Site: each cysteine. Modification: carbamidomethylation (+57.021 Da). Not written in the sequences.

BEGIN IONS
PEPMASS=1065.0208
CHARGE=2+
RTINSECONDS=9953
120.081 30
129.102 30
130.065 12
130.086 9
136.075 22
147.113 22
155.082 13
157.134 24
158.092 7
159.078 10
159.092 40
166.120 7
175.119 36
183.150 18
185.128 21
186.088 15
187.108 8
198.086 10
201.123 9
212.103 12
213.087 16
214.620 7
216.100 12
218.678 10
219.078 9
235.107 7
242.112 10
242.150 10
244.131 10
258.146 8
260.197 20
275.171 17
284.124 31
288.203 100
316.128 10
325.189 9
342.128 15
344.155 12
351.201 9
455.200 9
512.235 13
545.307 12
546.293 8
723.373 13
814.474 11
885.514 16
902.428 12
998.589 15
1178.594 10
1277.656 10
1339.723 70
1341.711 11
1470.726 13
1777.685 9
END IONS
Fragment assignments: 175.119 is y1; 288.203 is y2; 545.307 is y5; 814.474 is y8; 885.514 is y9; 998.589 is y10; 1339.723 is y13; 316.128 is b2; 158.092 is y1-NH3; 198.086 is internal GTG-H2O; 216.100 is internal GTG; 242.150 is internal IAG; 342.128 is internal PED; 344.155 is internal GTGQ; 159.092 is immonium W
Plausible peptides:
* WEGTGQMPEDIAGVIAADLR	90%
Mods: none; Chemical formula: C92H145N25O31S; Theoretical neutral mass: 2128.0259 Da; Precursor mass error: +0.5 ppm; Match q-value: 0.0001; From protein: Tol-Pal system protein TolB (tolB, B4ESS4); Protein's organism: Proteus mirabilis

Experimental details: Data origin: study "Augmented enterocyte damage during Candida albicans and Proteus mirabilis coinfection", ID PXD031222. Species in the dataset: Candida albicans and Proteus mirabilis HI4320. Recorded for this sample: strain: HI4320; medium: KBM cell culture medium; treatment: none (unconditioned medium); time: 5 h. The peptides come from proteins digested with trypsin. Source instrument: Q Exactive HF.